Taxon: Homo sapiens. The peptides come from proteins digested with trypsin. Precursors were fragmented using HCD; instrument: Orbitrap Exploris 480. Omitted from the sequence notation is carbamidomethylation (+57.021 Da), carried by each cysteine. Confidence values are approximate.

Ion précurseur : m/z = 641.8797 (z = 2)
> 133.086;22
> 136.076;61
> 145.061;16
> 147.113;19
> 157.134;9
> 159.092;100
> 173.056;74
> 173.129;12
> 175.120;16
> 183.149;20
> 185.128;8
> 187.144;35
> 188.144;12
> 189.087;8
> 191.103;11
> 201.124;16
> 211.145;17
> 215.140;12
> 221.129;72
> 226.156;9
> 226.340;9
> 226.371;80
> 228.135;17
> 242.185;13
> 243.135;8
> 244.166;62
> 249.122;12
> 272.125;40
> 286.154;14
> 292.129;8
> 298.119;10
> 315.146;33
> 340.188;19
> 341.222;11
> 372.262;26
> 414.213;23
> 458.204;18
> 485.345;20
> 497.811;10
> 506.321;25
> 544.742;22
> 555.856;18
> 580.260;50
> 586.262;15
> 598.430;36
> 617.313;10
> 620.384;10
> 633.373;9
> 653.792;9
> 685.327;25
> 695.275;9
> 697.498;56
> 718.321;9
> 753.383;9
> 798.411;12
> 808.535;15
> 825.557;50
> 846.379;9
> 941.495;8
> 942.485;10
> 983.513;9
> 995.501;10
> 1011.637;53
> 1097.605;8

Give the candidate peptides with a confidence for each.
(+43.01)-EVWQVILKPK
Estimated probability: 0.90

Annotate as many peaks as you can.
imm W = 159.09, b1 = 173.06, y2 = 244.17, y6 = 697.50, y8 = 1011.64, y7 = 825.56, b2 = 272.13, y5 = 598.43, internal WQ = 315.15, y3 = 372.26, y8(2+) = 506.32, b5 = 685.33, internal VWQ = 414.21, y4 = 485.35, y1 = 147.11, b3 = 458.20, y9(2+) = 555.86, internal QV = 228.14, a1 = 145.06, b4 = 586.26, y7-NH3 = 808.54, internal VW = 286.15, internal LK = 242.19, b6 = 798.41, y8-NH3(2+) = 497.81, y2-H2O = 226.16, parent-NH3(2+) = 633.37

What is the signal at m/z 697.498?
m/z: 697.498 | Ion: y6 | Description: the last 6 residues (VILKPK), charge 1+

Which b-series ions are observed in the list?
b1, b2, b3, b4, b5 and b6.

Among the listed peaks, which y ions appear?
y1, y2, y3, y4, y5, y6, y7, y8 and y9.

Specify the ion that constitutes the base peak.
m/z: 159.092 | Ion: imm W | Description: the immonium ion of tryptophan